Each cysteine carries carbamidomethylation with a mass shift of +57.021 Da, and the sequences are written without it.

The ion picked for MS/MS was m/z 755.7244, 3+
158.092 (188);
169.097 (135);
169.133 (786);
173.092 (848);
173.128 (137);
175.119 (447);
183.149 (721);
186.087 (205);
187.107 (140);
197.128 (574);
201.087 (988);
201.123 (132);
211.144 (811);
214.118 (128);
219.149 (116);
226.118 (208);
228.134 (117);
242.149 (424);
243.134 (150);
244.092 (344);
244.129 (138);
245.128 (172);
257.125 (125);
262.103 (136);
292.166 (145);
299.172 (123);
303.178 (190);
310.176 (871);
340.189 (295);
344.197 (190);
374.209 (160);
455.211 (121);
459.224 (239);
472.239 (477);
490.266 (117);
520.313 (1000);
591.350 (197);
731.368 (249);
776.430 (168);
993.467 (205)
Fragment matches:
310.176	y2 +YK
520.313	y4 +PI
591.350	y5 +A
776.430	y7 +NA
201.087	b2 +AE
292.166	y2-H2O
459.224	b8-NH3 2+
173.092	a2
257.125	int ANA
344.197	int FPV
374.209	int PIY
490.266	int VFDK
Sequence: AEFPVFDKVDVNGANAAPIYK
Reliability: 90%
Chemical formula: C105H157N25O31 | Precursor error: +1.6 ppm | Stretches of unproven order: A1-E2, F3-A14, N15-A16, P18-I19, Y20-K21

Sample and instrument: Enzyme used for proteolysis: trypsin. Fragmentation | HCD.